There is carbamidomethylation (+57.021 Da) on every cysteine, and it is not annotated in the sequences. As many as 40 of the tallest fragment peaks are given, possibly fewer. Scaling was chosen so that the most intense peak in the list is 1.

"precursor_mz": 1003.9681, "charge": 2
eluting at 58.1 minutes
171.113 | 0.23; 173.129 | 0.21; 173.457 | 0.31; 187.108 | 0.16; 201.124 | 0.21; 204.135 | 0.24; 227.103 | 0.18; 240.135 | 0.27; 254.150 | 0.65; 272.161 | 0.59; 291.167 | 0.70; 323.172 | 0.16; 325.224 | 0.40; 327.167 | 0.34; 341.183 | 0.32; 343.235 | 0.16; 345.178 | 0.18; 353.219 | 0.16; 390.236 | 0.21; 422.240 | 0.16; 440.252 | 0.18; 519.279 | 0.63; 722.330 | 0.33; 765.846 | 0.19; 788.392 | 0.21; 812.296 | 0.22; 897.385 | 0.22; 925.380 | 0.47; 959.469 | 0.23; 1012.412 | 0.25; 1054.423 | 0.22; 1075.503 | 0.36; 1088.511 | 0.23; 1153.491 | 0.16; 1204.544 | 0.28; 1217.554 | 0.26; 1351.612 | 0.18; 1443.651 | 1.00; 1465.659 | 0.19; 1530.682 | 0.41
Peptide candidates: {"IAKDNNFEATDEELNQR": "strong"}
Mods: none
Monoisotopic mass: 2005.9341 Da
Error: -6.2 ppm
Share of listed intensity explained: 10%
Bond coverage: 5 of 16
Protein match: Trigger factor (tig, Q8R5Z2)
Position in protein: 363-379
Species: Fusobacterium nucleatum
Stretches of unproven order: I1-N5, A9-D11, E12-R17
Peak identities: 788.392 y6, 1075.503 y9, 1204.544 y10, 1351.612 y11, 1465.659 y12

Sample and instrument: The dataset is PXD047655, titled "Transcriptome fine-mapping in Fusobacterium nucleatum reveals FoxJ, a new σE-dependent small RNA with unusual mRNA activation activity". Taxonomy: Fusobacterium nucleatum subsp. nucleatum ATCC 23726. Sample conditions: strain: ATCC 23726; material: cells; genome: NZ_CP028109.1. Proteolysis was carried out with trypsin. Which instrument and fragmentation? Orbitrap Fusion and HCD.